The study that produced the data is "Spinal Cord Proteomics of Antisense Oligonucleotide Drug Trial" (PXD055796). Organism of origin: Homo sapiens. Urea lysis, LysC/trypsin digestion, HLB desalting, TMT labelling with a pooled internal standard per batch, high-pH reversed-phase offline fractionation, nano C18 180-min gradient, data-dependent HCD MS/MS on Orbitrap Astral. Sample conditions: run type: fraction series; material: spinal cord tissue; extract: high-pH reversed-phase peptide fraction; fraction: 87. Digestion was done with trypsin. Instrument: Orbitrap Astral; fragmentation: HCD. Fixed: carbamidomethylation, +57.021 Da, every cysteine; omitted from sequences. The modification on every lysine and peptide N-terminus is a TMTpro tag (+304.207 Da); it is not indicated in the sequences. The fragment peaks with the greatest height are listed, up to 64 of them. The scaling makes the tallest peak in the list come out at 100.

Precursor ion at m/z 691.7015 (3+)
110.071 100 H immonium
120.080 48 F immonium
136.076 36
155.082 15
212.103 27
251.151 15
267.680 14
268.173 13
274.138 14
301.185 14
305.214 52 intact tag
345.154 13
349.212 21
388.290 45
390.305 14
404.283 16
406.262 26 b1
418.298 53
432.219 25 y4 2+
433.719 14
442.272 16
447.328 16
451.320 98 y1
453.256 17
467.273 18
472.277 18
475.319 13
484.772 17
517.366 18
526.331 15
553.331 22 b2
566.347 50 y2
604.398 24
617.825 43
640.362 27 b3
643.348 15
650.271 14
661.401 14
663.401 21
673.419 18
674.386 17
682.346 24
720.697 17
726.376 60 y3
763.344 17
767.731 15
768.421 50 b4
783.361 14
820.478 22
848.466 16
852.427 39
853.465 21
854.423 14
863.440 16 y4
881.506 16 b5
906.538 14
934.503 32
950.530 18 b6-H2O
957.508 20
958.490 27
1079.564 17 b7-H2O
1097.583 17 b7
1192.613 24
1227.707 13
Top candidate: TFSQLSELHCDK
Confidence in the match: very high
Modifications: only the fixed ones
Elemental formula: C78[13C]14H147N19[15N]4O28S
Precursor mass error: -1.5 ppm
Backbone bonds with an ion: 10 of 11
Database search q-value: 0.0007
From protein: Hemoglobin subunit delta (HBD, P02042)
Species: Homo sapiens
Observed mass: 2072.083 Da
Termini: one end was not made by the enzyme